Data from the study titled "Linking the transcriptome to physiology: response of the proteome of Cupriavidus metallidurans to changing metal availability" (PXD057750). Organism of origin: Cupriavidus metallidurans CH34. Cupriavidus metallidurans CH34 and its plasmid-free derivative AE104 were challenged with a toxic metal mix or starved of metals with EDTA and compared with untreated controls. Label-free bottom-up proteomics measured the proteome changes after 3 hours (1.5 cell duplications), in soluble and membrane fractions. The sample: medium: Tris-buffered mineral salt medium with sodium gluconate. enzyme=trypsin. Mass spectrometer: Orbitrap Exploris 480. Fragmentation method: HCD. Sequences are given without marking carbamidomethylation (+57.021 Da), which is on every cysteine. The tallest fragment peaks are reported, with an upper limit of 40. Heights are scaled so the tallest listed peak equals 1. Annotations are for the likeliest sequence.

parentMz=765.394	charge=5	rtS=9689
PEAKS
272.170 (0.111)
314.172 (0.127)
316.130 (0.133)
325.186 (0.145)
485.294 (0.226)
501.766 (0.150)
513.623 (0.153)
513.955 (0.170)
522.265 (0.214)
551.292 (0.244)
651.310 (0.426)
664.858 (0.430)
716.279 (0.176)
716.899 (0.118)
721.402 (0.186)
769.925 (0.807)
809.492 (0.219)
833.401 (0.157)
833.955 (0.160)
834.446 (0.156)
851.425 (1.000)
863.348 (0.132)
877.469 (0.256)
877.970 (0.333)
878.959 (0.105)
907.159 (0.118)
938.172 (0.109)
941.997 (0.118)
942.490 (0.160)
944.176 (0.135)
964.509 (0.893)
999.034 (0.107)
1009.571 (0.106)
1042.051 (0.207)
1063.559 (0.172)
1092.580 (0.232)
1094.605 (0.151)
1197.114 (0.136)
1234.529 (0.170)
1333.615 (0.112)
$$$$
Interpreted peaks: y2 272.170; y4 485.294; y9^2 501.766; y10^2 551.292; y12^2 664.858; y13^2 721.402; y14^2 769.925; y14^3 513.623; y16^2 833.955; y17^2 877.469; y18^2 941.997; y20^2 1042.051; y21^2 1092.580; y26^3 907.159; b6 716.279; b7 863.348; int(PIN) 325.186; y14^3 isotope 513.955; y17^2 isotope 877.970
Leading candidate: NTEQQDFIQTLLAHTSLESGAPINLVMIGTDGRPR
Estimated confidence: high
Other possibilities: -
Modified residues: none; Matched intensity: 47%; Backbone bonds with an ion: 15 of 34; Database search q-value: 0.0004; Protein: DNA topoisomerase 4 subunit A (parC, Q1LKD0); Protein's organism: Cupriavidus metallidurans; Order not fixed by the main ion series: N1-D6, I8-Q9, T10-H14, S16-L17, G20-A21, N24-L25, M27-D31, G32-R33, P34-R35
Likely interfering peptide: EALWEGFSADQVLSLEEAFR (3+), giving b3 314.172; y4 522.265; y5 651.310; y7 851.425; y8 964.509; b11 1234.529